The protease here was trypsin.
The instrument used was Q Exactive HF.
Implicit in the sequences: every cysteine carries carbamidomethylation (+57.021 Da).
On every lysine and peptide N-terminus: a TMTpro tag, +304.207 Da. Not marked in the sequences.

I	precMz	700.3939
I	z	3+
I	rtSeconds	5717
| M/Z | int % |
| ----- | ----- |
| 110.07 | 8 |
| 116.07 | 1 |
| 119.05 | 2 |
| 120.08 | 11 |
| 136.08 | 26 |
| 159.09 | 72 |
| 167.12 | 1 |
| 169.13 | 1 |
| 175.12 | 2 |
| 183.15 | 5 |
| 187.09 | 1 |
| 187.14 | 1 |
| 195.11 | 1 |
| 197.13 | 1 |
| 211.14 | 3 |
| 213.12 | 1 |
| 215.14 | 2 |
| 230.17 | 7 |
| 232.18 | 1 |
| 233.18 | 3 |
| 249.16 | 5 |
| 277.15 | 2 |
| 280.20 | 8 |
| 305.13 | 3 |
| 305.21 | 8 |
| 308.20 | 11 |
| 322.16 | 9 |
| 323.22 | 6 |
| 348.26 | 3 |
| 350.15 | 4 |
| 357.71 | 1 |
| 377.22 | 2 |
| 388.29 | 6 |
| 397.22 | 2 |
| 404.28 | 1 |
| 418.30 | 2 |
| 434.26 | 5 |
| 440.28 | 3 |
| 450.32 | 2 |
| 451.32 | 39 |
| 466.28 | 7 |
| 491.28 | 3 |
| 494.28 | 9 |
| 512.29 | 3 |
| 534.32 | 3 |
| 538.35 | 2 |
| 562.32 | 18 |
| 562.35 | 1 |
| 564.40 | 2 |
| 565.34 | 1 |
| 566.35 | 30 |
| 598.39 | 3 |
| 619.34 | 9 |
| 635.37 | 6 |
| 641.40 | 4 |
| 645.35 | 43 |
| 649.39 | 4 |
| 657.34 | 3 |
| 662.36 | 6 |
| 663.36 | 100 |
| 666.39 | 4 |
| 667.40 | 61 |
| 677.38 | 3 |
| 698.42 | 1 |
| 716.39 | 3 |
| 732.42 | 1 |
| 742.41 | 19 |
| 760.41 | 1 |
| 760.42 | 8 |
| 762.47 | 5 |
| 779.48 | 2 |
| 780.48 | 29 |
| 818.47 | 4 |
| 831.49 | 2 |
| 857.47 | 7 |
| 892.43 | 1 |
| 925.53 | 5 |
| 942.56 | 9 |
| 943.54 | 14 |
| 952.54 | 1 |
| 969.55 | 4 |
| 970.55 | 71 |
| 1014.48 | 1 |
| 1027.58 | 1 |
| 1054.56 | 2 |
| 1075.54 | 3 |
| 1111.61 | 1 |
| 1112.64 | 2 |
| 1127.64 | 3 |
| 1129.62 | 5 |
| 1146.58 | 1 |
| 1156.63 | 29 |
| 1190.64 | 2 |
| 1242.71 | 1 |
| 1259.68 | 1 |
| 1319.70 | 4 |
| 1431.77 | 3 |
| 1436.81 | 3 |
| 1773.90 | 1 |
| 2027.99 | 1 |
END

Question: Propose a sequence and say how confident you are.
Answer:
* EGATPPIWYLTDK, confident, 99%

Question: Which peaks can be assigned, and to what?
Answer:
* 136.08 = imm(Y)
* 159.09 = imm(W)
* 167.12 = int. PP-28
* 183.15 = int. PI-28
* 187.14 = int. LT-28
* 195.11 = int. PP
* 197.13 = int. LT-18
* 211.14 = int. PI
* 215.14 = int. LT
* 249.16 = int. YL-28
* 277.15 = int. YL
* 305.21 = cleaved tag
* 308.20 = int. PPI
* 322.16 = int. WY-28
* 350.15 = int. WY
* 397.22 = int. PIW
* 434.26 = b1
* 451.32 = y1
* 491.28 = b2
* 494.28 = int. PPIW
* 534.32 = a3
* 562.32 = b3
* 566.35 = y2
* 635.37 = a4
* 645.35 = b4-18
* 649.39 = y3-18
* 657.34 = int. PPIWY
* 663.36 = b4
* 667.40 = y3
* 732.42 = a5
* 742.41 = b5-18
* 760.42 = b5
* 762.47 = y4-18
* 780.48 = y4
* 857.47 = b6
* 925.53 = y5-18
* 942.56 = a7
* 943.54 = y5
* 952.54 = b7-18
* 970.55 = b7
* 1111.61 = y6-18
* 1129.62 = y6
* 1156.63 = b8
* 1242.71 = y7
* 1319.70 = b9
* 1436.81 = y9

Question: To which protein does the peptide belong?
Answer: Double-stranded RNA-specific adenosine deaminase (Adar, P55266), residues 296 to 308.

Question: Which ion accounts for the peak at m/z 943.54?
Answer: Ion: y5. m/z: 943.54. Corresponds to the last 5 residues (YLTDK), charge 1+.

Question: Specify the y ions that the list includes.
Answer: y1, y2, y3, y4, y5, y6, y7 and y9.